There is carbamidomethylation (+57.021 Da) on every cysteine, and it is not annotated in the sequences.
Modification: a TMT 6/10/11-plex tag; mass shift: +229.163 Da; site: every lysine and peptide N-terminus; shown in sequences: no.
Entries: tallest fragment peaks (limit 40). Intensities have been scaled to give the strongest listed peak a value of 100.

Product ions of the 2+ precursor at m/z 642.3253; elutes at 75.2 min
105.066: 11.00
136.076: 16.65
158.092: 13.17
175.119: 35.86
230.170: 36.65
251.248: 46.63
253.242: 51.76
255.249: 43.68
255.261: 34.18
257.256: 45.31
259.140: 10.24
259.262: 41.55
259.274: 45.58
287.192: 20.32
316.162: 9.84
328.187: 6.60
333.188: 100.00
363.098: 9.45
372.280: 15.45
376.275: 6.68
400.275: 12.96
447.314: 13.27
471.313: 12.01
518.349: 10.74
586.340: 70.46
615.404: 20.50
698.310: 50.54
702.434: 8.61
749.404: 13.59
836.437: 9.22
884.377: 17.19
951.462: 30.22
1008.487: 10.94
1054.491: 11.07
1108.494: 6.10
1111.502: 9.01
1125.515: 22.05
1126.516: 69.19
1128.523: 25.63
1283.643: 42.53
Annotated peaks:
y1	175.119
y3	333.188
y6	698.310
y8	884.377
b1	287.192
b2	400.275
b3	471.313
b4	586.340
b5	749.404
b6	836.437
b7	951.462
b8	1008.487
y1-NH3	158.092
y2-NH3	259.140
y3-NH3	316.162
a2	372.280
p	1283.643
immonium Y	136.076
intact tag	230.170
Ranked matches:
  GIADYSDGTR (prob. 99%)
Mods: only the fixed ones; Calculated monoisotopic mass: 1282.6356 Da; Precursor mass error: +0.3 ppm; Explained intensity: 49%; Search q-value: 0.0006; Protein match: Winged helix-turn-helix domain-containing protein (MGAL_10B088903, A0A8B6G020)

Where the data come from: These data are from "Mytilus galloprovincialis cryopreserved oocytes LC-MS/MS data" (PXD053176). Material from Mytilus galloprovincialis was analysed. Experimental condition: material: oocytes; multiplexed conditions: seawater control, DMSO 1.5 M, ethylene glycol 1.5 M, each cryoprotectant with flash freezing or monitored slow freezing; fraction: 2. Proteins were digested with trypsin. Mass spectrometer: LTQ Orbitrap Elite.